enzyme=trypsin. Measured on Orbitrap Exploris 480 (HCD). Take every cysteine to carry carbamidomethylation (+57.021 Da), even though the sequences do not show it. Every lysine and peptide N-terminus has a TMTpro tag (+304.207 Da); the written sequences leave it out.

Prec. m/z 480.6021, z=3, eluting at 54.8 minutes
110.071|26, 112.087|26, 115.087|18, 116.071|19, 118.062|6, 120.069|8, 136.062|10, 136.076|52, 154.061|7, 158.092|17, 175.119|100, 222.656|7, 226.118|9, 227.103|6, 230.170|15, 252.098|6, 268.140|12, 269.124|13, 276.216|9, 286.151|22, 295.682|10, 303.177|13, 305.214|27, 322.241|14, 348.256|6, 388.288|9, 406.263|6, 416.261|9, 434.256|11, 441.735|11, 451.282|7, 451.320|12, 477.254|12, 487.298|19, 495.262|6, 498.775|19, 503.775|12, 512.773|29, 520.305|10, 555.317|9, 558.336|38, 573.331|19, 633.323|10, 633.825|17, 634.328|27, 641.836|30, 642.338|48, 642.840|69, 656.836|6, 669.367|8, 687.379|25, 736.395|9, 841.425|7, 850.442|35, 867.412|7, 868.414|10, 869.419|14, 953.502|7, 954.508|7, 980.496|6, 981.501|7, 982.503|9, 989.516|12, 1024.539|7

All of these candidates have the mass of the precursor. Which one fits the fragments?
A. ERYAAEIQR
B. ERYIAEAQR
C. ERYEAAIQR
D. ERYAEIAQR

C, peptide ERYEAAIQR.

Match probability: 99%
Assigned peaks: 112.09 -> imm(R-NH3); 136.08 -> imm(Y); 158.09 -> y1-NH3; 175.12 -> y1; 286.15 -> y2-NH3; 295.68 -> b2^2+; 303.18 -> y2; 305.21 -> tag ion; 406.26 -> a1; 416.26 -> y3; 434.26 -> b1; 441.74 -> b4^2+; 477.25 -> b5^2+; 487.30 -> y4; 495.26 -> y8-NH3^2+; 503.78 -> y8^2+; 512.77 -> b6^2+; 558.34 -> y5; 573.33 -> b2-NH3; 669.37 -> y6-H2O; 687.38 -> y6; 736.40 -> b3-NH3; 850.44 -> y7; 953.50 -> b5; 954.51 -> b5 isotope; 989.52 -> y8-NH3; 1024.54 -> b6